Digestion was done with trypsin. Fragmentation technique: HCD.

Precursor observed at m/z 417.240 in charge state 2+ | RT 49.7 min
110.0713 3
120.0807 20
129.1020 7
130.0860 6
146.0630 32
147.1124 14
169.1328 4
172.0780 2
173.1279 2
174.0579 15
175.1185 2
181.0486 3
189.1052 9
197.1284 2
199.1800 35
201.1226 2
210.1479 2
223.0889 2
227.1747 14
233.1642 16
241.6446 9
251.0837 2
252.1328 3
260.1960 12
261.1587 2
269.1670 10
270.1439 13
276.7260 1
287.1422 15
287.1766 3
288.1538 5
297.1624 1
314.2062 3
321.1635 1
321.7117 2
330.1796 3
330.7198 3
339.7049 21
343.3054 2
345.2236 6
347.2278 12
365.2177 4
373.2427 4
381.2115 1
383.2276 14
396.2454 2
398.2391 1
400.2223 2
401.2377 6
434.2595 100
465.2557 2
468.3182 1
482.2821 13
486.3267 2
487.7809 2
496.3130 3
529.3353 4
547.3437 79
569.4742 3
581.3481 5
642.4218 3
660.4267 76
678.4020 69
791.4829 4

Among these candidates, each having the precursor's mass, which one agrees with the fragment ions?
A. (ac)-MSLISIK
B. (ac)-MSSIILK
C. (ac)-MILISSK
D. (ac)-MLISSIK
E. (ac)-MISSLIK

D, that is, (ac)-MLISSIK. In terms of matched b and y ions, the counts are 6 for A, 5 for B, 8 for C, 10 for D and 7 for E.

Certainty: high, 90%
Peaks accounted for: 129.1020 [y1-H2O] | 130.0860 [y1-NH3] | 146.0630 [a1] | 147.1124 [y1] | 173.1279 [IS-CO internal] | 174.0579 [b1] | 199.1800 [LI-CO internal] | 201.1226 [IS internal] | 227.1747 [LI internal] | 260.1960 [y2] | 270.1439 [ISS-H2O internal] | 287.1422 [b2] | 288.1538 [ISS internal] | 314.2062 [LIS internal] | 321.7117 [y6-H2O++] | 330.7198 [y6++] | 347.2278 [y3] | 400.2223 [b3] | 401.2377 [LISS internal] | 434.2595 [y4] | 529.3353 [y5-H2O] | 547.3437 [y5] | 642.4218 [y6-H2O] | 660.4267 [y6]